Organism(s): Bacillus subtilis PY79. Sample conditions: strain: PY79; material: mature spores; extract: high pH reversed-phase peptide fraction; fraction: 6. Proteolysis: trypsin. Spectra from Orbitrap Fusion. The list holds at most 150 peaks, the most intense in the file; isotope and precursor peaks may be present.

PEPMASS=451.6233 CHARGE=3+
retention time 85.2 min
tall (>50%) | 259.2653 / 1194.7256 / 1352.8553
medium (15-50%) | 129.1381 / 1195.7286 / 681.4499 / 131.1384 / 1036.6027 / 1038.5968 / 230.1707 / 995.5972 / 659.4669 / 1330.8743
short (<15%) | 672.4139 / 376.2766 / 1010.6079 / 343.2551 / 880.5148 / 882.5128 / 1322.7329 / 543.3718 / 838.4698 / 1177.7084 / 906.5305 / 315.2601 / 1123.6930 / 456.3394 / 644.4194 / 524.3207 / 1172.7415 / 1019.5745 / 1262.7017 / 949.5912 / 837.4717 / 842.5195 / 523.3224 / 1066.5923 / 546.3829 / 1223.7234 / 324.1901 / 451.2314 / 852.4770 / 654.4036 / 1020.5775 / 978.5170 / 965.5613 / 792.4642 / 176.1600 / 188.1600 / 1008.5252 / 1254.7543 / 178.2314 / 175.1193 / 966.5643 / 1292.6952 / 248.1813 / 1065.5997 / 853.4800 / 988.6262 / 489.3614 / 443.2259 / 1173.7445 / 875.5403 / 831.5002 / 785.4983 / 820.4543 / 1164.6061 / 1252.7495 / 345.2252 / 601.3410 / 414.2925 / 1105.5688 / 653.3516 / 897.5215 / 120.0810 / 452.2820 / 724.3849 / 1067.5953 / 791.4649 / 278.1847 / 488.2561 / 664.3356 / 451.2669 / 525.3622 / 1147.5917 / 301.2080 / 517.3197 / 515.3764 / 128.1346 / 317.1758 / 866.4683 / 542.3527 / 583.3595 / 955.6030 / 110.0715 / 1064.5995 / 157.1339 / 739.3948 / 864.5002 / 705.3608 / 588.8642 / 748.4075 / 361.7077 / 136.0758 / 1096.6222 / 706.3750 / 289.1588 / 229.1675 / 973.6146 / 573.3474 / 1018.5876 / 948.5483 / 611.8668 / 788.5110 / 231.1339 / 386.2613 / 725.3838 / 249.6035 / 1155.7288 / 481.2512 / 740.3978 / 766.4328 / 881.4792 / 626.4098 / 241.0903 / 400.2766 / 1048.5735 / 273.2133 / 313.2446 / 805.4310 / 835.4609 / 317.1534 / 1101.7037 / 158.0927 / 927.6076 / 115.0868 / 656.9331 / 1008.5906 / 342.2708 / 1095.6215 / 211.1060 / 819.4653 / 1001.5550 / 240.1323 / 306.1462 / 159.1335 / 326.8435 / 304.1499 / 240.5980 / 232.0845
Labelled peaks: y1 at 376.2766, y2 at 489.3614, y3 at 546.3829, y4 at 659.4669, y6 at 897.5215, y7 at 1010.6079, b1 at 343.2551, b2 at 456.3394, b3 at 543.3718, b6 at 864.5002, b3-18 at 525.3622, a1 at 315.2601, a3 at 515.3764, prec at 1352.8553, tag ion at 230.1707, reporter at 128.1346, reporter at 129.1381, reporter at 131.1384
Rank 1: [TMT6plex]-ILSELGIK[TMT6plex] plus a sodium ion in place of a proton (+21.982 Da), site not determined
Certainty: uncertain, 40%
Not ruled out: none
Measured neutral mass: 1351.848 Da